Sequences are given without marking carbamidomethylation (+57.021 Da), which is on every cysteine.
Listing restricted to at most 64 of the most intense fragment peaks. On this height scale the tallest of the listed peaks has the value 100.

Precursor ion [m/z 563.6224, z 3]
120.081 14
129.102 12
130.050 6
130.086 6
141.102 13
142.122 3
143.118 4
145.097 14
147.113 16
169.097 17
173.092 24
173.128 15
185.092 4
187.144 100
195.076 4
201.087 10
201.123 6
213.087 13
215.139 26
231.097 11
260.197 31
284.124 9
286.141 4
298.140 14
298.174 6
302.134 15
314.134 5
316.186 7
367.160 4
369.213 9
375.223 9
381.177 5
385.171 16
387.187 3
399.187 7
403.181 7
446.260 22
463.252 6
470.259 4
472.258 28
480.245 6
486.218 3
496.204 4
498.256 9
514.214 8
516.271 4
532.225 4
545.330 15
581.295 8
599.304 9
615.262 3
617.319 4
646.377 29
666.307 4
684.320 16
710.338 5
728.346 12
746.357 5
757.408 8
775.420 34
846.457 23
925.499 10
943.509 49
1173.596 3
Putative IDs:
* TITAETEPAETVADLK (high, 99%)
Precursor mass error: -3.7 ppm
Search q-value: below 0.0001
Measured neutral mass: 1687.845 Da
Order taken from the database: T1-I2, A4-E5
Assignments: y(1)-H2O+ (129.10), y(1)-NH3+ (130.09), PA-CO internal (141.10), TA-CO internal (145.10), y(1)+ (147.11), PA internal (169.10), TA internal (173.09), TV-CO internal (173.13), a(2)+ (187.14), AE internal (201.09), TV internal (201.12), ET-H2O internal (213.09), b(2)+ (215.14), ET internal (231.10), y(2)+ (260.20), TAE-H2O internal (284.12), VAD internal (286.14), EPA internal (298.14), b(3)-H2O+ (298.17), TAE internal (302.13), b(3)+ (316.19), b(4)-H2O+ (369.21), y(3)+ (375.22), TVAD internal (387.19), TEPA internal (399.19), TAET internal (403.18), y(4)+ (446.26), y(9)-H2O++ (463.25), y(9)++ (472.26), b(5)-H2O+ (498.26), b(5)+ (516.27), y(5)+ (545.33), b(6)-H2O+ (599.30), b(6)+ (617.32), y(6)+ (646.38), b(7)-H2O+ (728.35), b(7)+ (746.36), y(7)-H2O+ (757.41), y(7)+ (775.42), y(8)+ (846.46), y(9)-H2O+ (925.50), y(9)+ (943.51), y(11)+ (1173.60)

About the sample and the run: Peptides were produced with trypsin as the protease. Spectra from Orbitrap Exploris 480, fragmentation method HCD.